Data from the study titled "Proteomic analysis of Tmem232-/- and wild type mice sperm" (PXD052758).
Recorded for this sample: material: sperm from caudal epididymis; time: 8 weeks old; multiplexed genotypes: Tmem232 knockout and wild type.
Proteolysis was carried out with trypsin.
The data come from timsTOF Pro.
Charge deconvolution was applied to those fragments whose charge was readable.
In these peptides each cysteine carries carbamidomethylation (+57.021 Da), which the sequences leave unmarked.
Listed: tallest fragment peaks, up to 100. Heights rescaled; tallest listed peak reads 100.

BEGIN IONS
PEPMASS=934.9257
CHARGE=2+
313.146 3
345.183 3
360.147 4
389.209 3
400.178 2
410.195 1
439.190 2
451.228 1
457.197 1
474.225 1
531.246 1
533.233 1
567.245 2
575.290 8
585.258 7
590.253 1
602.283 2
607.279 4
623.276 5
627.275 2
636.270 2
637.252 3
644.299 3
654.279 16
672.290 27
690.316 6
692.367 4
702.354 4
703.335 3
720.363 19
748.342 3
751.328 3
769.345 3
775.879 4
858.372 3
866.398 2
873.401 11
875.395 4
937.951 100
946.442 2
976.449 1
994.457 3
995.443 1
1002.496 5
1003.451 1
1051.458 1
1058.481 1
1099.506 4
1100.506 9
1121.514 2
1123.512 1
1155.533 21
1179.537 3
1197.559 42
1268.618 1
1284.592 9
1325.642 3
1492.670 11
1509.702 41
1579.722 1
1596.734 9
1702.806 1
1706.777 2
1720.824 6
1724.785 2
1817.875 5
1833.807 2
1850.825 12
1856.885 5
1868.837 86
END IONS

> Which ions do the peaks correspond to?
389.21 y3; 575.29 y4; 690.32 y5; 875.40 y7; 946.44 y8; 1003.45 y9; 1100.51 y10; 1197.56 y11; 1284.59 y12; 1509.70 y14; 1596.73 y15; 1724.79 y16; 360.15 b4; 457.20 b5; 585.26 b6; 672.29 b7; 769.35 b8; 866.40 b9; 994.46 b11; 1179.54 b13; 858.37 y7-NH3; 1492.67 y14-NH3; 1579.72 y15-NH3; 1706.78 y16-H2O; 439.19 b5-H2O; 567.25 b6-H2O; 654.28 b7-H2O; 751.33 b8-H2O; 976.45 b11-H2O; 644.30 a7; 1868.84 prec; 400.18 internal SQSP; 451.23 internal PPGAQ

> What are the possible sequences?
GSQSPQSPPGAQGN[Deamidated]WNQK (confidence 0.98)

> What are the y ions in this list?
y3, y4, y5, y7, y8, y9, y10, y11, y12, y14, y15 and y16.

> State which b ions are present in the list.
b4, b5, b6, b7, b8, b9, b11 and b13.